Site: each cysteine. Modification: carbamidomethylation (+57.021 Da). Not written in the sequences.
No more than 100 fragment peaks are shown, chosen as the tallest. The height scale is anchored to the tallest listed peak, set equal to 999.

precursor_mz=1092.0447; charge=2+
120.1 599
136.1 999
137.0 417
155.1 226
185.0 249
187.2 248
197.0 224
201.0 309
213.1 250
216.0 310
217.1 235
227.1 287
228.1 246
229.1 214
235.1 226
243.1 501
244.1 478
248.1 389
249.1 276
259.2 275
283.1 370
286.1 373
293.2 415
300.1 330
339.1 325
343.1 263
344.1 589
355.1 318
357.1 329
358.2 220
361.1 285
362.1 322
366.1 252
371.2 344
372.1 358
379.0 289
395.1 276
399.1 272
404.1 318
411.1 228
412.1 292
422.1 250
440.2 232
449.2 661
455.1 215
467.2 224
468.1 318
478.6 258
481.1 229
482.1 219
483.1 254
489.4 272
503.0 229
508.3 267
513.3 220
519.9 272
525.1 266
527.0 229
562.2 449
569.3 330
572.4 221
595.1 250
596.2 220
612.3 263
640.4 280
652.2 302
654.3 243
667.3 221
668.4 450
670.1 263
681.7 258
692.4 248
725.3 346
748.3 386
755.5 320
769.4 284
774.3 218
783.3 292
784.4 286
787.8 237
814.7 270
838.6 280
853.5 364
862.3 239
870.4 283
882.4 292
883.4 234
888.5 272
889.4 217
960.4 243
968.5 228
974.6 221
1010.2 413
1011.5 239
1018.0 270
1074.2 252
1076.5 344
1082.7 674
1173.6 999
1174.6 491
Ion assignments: 155.1 [y1], 286.1 [y2], 449.2 [y3], 562.2 [y4], 1076.5 [y9], 1173.6 [y10], 362.1 [b3], 525.1 [b4], 654.3 [b5], 783.3 [b6], 882.4 [b7], 197.0 [b2-H2O], 344.1 [b3-H2O], 187.2 [a2], 1082.7 [p-H2O²⁺], 120.1 [imm F], 136.1 [imm Y], 1174.6 [y10+i]
Peptide: LTFYEEVQPGTINEIYMK[Label:13C(6)15N(2)] - 0.99
Mods: a heavy SILAC label on K18 | Error: +0.0 ppm | Bonds covered: 11 of 17 | From protein: Ubiquitin carboxyl-terminal hydrolase 15 (UBP15, P50101) | Protein positions: 818-835 | Taxon: Saccharomyces cerevisiae | Neutral mass: 2182.075 Da

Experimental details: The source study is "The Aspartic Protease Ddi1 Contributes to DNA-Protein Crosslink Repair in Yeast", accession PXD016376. The sample material stems from Saccharomyces cerevisiae. Protein digestion was performed with trypsin. The spectra come from Orbitrap Fusion, and fragmentation was by HCD. Fragment tolerance: 0.5 m/z.